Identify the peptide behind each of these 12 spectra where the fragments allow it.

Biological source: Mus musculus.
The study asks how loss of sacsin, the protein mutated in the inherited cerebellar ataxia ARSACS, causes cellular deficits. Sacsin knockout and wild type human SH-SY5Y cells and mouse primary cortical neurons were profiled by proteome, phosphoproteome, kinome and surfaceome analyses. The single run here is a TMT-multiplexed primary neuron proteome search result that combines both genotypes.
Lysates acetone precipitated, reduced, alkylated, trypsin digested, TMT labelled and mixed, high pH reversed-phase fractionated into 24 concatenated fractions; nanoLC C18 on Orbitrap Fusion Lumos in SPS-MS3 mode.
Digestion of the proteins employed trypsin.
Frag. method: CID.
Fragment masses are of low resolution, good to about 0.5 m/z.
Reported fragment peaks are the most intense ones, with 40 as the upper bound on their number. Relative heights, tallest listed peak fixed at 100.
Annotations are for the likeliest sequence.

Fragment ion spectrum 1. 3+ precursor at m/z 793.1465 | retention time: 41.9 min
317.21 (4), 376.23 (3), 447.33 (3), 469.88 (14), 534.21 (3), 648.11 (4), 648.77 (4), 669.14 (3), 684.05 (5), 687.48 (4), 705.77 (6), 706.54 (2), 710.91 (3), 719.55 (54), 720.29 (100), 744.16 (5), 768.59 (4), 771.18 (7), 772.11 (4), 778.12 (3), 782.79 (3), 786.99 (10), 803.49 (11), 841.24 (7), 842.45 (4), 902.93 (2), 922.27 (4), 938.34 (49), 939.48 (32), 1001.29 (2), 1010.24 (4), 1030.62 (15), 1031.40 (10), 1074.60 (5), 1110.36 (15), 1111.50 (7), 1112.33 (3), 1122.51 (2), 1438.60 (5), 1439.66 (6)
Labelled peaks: y1 +K[+229.1629] 376.23, y3 +SA 534.21, y5 +PL 744.16, y6 +P 841.24, y7 +P 938.34, y7 2+ 469.88, y9 2+ +AK[+229.1629] 684.05, y12 2+ +PAA 803.49, y14 2+ +AQ 902.93, y17 2+ +PTG 1030.62, y17 3+ 687.48, b6 771.18, b9 +PAA 1010.24, b11 +AK[+229.1629] 1438.60, b11 2+ 720.29, p-H2O 3+ 786.99, b6 13C 772.11, y7 13C 939.48, b11 13C 1439.66
Likeliest peptide: [+229.1629]-SPTGAQPAAAK[+229.1629]PPPLSAK[+229.1629] as its M+1 isotope - almost certain
Formula: C99[13C]12H185N24[15N]3O29
Protein's organism: Mus musculus
Measured neutral mass: 2376.418 Da (M+1 peak)

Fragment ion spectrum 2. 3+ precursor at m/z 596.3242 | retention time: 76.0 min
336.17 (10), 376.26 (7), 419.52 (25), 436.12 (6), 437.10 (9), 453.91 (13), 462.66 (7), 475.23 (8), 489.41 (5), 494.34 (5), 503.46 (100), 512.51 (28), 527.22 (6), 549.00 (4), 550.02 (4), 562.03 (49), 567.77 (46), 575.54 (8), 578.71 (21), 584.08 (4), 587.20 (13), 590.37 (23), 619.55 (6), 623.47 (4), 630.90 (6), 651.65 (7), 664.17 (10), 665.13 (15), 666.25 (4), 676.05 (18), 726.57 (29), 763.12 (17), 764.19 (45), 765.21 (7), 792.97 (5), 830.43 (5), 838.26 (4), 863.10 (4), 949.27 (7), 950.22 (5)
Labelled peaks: y2 +C[+57.0215]R[+0.9840] 336.17, y3 +T 437.10, y4 +L 550.02, y5 +D 665.13, y6 +V 764.19, y11 2+ 630.90, b3 +[+229.1629]-VPT 527.22, b7 2+ 462.66, b8 2+ +V 512.51, b9 2+ +V 562.03, b10 2+ +D 619.55, b11 2+ +L 676.05, b12 2+ +T 726.57, b7-H2O 2+ 453.91, b8-H2O 2+ 503.46, p-H2O 3+ 590.37, y5 13C 666.25, y6 13C 765.21
Likeliest peptide: [+229.1629]-VPTPNVSVVDLTC[+57.0215]R[+0.9840] - about even or [+229.1629]-VPTPN[+0.9840]VSVVDLTC[+57.0215]R - less likely
Measured neutral mass: 1785.951 Da

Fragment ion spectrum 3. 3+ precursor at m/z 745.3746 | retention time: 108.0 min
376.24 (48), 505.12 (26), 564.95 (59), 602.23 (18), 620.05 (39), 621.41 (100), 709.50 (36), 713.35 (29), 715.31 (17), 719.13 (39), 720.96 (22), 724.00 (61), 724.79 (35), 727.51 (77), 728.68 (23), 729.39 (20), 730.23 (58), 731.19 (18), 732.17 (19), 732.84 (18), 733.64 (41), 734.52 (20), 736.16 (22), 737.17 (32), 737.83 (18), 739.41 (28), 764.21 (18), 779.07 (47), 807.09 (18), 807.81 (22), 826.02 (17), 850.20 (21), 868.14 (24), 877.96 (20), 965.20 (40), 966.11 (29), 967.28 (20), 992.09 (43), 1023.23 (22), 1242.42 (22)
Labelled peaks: y1 +K[+229.1629] 376.24, y2 +E 505.12, y3 +D 620.05, y5 +EE 877.96, y6 +N 992.09, y9 2+ +WYI 727.51, b5 779.07, b6 +W 965.20, b7 2+ +Y 564.95, b8 2+ +I 621.41, b11 2+ +NEE 807.09, y4-NH3 732.17, b10-H2O 2+ 733.64, b6 13C 966.11
Likeliest peptide: [+229.1629]-DASLYWYINEEDEK[+229.1629] as its M+1 isotope - almost certain
Formula: C96[13C]8H151N19[15N]2O33
Protein's organism: Mus musculus
Measured neutral mass: 2233.102 Da (M+1 peak)

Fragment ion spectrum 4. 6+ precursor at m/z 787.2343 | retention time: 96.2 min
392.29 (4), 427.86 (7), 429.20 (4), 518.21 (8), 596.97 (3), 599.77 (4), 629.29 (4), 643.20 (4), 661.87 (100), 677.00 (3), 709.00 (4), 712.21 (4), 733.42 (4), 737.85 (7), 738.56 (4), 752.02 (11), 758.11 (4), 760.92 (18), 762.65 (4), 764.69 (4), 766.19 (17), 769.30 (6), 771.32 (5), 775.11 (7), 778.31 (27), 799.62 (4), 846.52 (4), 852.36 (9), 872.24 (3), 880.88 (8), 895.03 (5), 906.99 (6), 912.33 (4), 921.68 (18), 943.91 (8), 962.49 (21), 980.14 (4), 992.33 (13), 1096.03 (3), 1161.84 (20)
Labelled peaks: y2 +K[+229.1629]K[+229.1629] 733.42, y10 2+ 846.52, y11 2+ +P 895.03, y12 2+ +P 943.91, y13 2+ +P 992.33, b5 643.20, b19 2+ 1096.03, b20 2+ +M 1161.84
Likeliest peptide: [+229.1629]-AAEAAASAYYNPGNPHNVYMPTSQPPPPPYYPPEDK[+229.1629]K[+229.1629] as its M+1 isotope - more likely than not
Measured neutral mass: 4717.362 Da (M+1 peak)

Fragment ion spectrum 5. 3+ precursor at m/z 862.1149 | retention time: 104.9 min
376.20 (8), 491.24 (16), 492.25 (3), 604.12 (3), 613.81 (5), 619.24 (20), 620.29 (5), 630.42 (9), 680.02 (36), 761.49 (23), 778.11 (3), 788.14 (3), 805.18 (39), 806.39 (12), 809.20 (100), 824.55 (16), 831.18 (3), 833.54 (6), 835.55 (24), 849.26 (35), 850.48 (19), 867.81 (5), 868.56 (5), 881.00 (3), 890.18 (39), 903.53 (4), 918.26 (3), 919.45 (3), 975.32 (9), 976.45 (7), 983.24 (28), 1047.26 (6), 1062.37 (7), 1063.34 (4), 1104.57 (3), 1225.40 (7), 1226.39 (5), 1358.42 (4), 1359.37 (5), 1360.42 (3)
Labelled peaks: y1 +K[+229.1629] 376.20, y3 +QD 619.24, y4 +W 805.18, y6 +GL 975.32, y7 +S 1062.37, y8 +Y 1225.40, y13 2+ 867.81, y14 2+ +A 903.53, b3 +[+229.1629]-TC[+57.0215]L 604.12, b5 +SS 778.11, b6 +A 849.26, b10 2+ 630.42, b11 +V 1358.42, b11 2+ 680.02, b12 2+ +Y 761.49, b14 2+ +SG 833.54, b15 2+ +L 890.18, b16 2+ +W 983.24, b18 2+ +QD 1104.57, b6-H2O 831.18, b14-H2O 2+ 824.55, b15-H2O 2+ 881.00, y2 or b2 491.24, y3 13C 620.29, y6 13C 976.45, y7 13C 1063.34, y8 13C 1226.39
Likeliest peptide: [+229.1629]-TC[+57.0215]LSSAPGQQVYSGLWQDK[+229.1629] as its M+1 isotope - almost certain
Formula: C108[13C]8H181N27[15N]2O35S
Protein's organism: Mus musculus
Measured neutral mass: 2583.323 Da (M+1 peak)

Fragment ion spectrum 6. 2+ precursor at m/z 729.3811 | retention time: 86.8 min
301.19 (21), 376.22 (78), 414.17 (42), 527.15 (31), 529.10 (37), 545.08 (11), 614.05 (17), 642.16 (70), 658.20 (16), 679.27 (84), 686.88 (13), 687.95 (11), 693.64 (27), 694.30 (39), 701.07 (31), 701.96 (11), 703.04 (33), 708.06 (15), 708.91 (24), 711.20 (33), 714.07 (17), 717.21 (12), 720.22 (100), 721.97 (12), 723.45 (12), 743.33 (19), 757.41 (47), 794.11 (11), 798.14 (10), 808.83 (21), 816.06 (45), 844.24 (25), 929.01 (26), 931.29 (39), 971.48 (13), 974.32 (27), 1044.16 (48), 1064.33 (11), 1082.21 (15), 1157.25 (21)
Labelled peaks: y1 +K[+229.1629] 376.22, y2 +C[+47.9847] 527.15, y3 +S 614.05, y4 +S 701.07, y5 +D 816.06, y6 +L 929.01, y7 +D 1044.16, y8 +L 1157.25, b1 +[+229.1629]-A 301.19, b2 +L 414.17, b3 +D 529.10, b4 +L 642.16, b5 +D 757.41, b6 +S 844.24, b7 +S 931.29, b8 +C[+47.9847] 1082.21, y5-H2O 798.14, b8-H2O 1064.33, p-H2O 2+ 720.22, y4 13C 701.96
Likeliest peptide: [+229.1629]-ALDLDSSC[+47.9847]K[+229.1629] - highly likely
Formula: C54[13C]8H106N12[15N]2O23S
Mass error: -0.6 ppm
Protein's organism: Mus musculus
Measured neutral mass: 1456.748 Da

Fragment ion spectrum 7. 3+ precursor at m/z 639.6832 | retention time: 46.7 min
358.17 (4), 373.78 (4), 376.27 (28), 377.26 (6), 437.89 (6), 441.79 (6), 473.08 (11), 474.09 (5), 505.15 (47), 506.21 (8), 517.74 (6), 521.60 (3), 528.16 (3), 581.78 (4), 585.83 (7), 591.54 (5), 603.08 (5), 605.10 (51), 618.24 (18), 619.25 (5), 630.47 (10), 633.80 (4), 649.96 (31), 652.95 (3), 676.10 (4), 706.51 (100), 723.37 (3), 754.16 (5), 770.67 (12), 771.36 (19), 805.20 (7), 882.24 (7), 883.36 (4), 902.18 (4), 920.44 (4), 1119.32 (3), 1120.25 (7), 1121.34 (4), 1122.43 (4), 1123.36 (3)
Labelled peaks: y1 +K[+229.1629] 376.27, y2 +E 505.15, y3 +L 618.24, y4 2+ +Q 373.78, y6 2+ +C[+57.0215]Q 517.74, y8 2+ +GA 581.78, y11 2+ +GPE 723.37, b3 +[+229.1629]-QLG 528.16, b5 +PE 754.16, b7 +GA 882.24, b7 2+ 441.79, b8 2+ +C[+57.0215] 521.60, b9 2+ +Q 585.83, b10 2+ +Q 649.96, b11 2+ +L 706.51, b12 2+ or y12-H2O 2+ 770.67, y1 13C 377.26, y2 13C 506.21, y3 13C 619.25, b7 13C 883.36
Likeliest peptide: [+229.1629]-QLGPEGAC[+57.0215]QQLEK[+229.1629] as its M+1 isotope - almost certain
Formula: C76[13C]8H140N20[15N]2O26S
Measured neutral mass: 1916.028 Da (M+1 peak)

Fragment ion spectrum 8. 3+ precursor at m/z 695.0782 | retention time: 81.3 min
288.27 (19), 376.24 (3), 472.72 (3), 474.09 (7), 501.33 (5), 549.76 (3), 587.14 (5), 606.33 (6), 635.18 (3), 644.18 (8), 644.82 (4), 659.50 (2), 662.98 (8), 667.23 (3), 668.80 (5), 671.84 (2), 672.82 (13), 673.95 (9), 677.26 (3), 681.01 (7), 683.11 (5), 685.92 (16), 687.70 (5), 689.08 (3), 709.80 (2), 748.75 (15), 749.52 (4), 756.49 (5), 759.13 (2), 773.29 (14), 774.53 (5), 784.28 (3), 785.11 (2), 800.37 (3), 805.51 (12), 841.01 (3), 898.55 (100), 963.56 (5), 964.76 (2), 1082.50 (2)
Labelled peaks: y2 +LR 288.27, y5 +AID 587.14, y10 1082.50, y13 2+ +GK[+229.1629]L 805.51, b2 +[+229.1629]-EN[+0.9840] 474.09, b5 2+ +GK[+229.1629]L 501.33, b6 2+ +P 549.76, b7 2+ +L 606.33, b8 2+ +I 662.98, b10 2+ +GD 748.75, b11 2+ +A 784.28, b12 2+ +I 841.01, b13 2+ +D 898.55
Likeliest peptide: [+229.1629]-EN[+0.9840]GK[+229.1629]LPLIGDAIDLR - almost certain
Formula: C87[13C]8H161N21[15N]2O28
Mass error: +1.8 ppm
Protein's organism: Mus musculus
Measured neutral mass: 2082.213 Da

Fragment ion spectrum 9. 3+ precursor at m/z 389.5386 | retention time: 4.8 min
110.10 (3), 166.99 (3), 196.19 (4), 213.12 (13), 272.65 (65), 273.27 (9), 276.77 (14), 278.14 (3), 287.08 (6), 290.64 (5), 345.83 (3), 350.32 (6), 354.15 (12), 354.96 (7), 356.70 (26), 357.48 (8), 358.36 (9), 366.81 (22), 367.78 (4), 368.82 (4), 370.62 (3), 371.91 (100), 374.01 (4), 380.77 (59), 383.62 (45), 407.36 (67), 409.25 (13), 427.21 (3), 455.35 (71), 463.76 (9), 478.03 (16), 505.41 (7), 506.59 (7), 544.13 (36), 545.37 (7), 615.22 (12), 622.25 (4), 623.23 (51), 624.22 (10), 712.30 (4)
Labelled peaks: y1 +H[+57.0215] 213.12, y2 +H 350.32, y3 +G 407.36, y4 +H 544.13, y4 2+ 272.65, y5 +A 615.22, y6 +P 712.30, y6 2+ 356.70, b1 +[+229.1629]-G 287.08, b3 +PA 455.35, b4 2+ +P 276.77, b5 +A 623.23, b6 2+ +H 380.77, b7 2+ +G 409.25, b8 2+ +H 478.03, b6-H2O 2+ 371.91, a3 427.21, p-H2O 3+ 383.62, H immonium 110.10, b5 13C 624.22
Likeliest peptide: [+229.1629]-GPAPAHGHH[+57.0215] - more likely than not
Measured neutral mass: 1165.594 Da

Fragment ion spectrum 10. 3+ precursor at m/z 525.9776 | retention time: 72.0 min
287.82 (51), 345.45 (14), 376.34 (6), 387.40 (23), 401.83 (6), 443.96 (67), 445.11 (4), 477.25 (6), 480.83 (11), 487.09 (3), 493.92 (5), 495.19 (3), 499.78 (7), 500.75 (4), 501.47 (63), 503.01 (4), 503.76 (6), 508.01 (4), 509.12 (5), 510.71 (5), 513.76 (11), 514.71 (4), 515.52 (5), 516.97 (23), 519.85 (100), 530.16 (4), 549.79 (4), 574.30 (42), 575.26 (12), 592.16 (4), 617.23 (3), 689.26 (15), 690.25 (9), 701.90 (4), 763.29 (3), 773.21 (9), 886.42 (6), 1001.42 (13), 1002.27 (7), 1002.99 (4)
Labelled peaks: y1 +K[+229.1629] 376.34, y2 +T 477.25, y3 +P 574.30, y3 2+ 287.82, y4 +D 689.26, y4 2+ 345.45, y5 2+ +L 401.83, y8 2+ +SGA 509.12, b3 +[+229.1629]-GSL 487.09, b7 773.21, b7 2+ 387.40, b8 +L 886.42, b8 2+ 443.96, b9 +D 1001.42, b9 2+ 501.47, b10 2+ +P 549.79, p-H2O 3+ 519.85, y3 13C 575.26, y4 13C 690.25, b9 13C 1002.27
Likeliest peptide: [+229.1629]-GSLASGALDPTK[+229.1629] as its M+1 isotope - almost certain
Formula: C63[13C]8H121N15[15N]2O22
Protein's organism: Mus musculus
Measured neutral mass: 1574.911 Da (M+1 peak)

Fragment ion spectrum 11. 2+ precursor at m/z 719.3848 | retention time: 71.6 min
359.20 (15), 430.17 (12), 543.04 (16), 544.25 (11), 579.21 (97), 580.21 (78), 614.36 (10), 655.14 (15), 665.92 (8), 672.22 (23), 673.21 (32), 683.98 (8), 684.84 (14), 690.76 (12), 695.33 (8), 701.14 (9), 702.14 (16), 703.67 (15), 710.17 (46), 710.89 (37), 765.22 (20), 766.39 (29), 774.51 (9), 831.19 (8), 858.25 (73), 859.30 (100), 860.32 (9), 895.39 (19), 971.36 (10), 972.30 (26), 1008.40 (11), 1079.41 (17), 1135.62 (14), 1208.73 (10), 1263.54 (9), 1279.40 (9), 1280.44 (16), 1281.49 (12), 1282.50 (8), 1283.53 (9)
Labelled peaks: y5 695.33, y6 +A 766.39, y7 +E 895.39, y8 +L 1008.40, y9 +A 1079.41, b1 +[+229.1629]-E 359.20, b2 +A 430.17, b3 +L 543.04, b4 +E 672.22, b6 +AD 858.25, b7 +L 971.36, b9 +YQ[+0.9840] 1263.54, p-H2O 2+ 710.17
Likeliest peptide: [+229.1629]-EALEADLYQ[+0.9840]R - highly likely or [+229.1629]-EALEADLYQR as its M+1 isotope - less likely
Formula: C60[13C]4H101N14[15N]O22
Mass error: +13.9 ppm
Protein's organism: Mus musculus
Measured neutral mass: 1436.755 Da

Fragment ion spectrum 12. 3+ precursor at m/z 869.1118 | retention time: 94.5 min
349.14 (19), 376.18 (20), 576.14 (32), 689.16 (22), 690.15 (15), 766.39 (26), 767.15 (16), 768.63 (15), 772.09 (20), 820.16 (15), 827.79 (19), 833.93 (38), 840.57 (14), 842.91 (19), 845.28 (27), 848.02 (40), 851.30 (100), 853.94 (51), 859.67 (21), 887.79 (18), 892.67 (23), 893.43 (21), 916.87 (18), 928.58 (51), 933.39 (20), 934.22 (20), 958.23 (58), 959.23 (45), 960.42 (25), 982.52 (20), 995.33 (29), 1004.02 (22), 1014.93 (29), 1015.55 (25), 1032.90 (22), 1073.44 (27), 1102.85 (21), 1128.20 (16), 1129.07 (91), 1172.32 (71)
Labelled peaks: y3 +SSR 349.14, y5 +NI 576.14, y6 +L 689.16, y7 +M 820.16, y8 +L 933.39, y13 2+ 766.39, b7 845.28, b9 +ID 1073.44, b13 2+ 772.09, b15 2+ +EL 892.67, b16 2+ +M 958.23, b17 2+ +L 1014.93, b19 2+ +NI 1129.07, b20 2+ +S 1172.32
Likeliest peptide: [+229.1629]-SGFAGPVIDPENEELMLNISSR as its M+1 isotope - highly likely
Formula: C110[13C]4H183N28[15N]O38S
Protein's organism: Mus musculus
Measured neutral mass: 2604.314 Da (M+1 peak)